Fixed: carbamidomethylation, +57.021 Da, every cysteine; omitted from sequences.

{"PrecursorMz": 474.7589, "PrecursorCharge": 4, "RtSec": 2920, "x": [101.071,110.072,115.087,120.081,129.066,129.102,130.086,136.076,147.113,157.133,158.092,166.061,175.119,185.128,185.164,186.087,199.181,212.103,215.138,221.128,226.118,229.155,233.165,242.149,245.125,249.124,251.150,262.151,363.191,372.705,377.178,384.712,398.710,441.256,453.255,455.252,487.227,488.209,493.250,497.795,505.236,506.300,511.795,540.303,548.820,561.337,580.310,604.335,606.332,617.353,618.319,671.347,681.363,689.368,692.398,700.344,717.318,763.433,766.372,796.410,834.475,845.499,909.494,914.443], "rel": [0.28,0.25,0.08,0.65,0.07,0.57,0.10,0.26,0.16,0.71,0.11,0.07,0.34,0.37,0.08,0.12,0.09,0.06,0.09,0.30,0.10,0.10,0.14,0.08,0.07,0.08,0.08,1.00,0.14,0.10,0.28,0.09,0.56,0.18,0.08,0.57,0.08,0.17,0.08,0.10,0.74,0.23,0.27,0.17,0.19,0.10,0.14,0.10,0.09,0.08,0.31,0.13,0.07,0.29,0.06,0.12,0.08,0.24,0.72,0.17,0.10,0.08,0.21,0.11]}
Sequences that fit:
- KLM[Oxidation]HQAALLGQALQDSR (near certain, 99%)
PTMs: oxidation on M3
Mass error: +0.9 ppm
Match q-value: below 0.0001
Protein's organism: Homo sapiens
Stretches of unproven order: K1-A6
Fragment annotation:
262.151,y2
505.236,y4
157.133,AL-CO internal
455.252,b8++
398.710,b7++
185.128,AL internal
175.119,y1
618.319,y5
377.178,y3
101.071,immonium Q
511.795,b9++
110.072,immonium H
909.494,b8
540.303,b10++
488.209,y4-NH3
796.410,b7
363.191,b6++
671.347,y6-H2O
186.087,GQ internal
158.092,y1-NH3
604.335,b11++
242.149,LQ internal
487.227,y4-H2O
845.499,b8-CH4SO
245.125,y2-NH3

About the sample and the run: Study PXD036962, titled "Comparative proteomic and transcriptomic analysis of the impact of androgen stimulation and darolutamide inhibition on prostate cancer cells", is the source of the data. Sample source (organism): Homo sapiens. Conditions of this sample: strain: VCaP; material: prostate cancer cell line. Digest: trypsin. The peptide ions were fragmented by HCD; the mass spectrometer was Q Exactive Plus.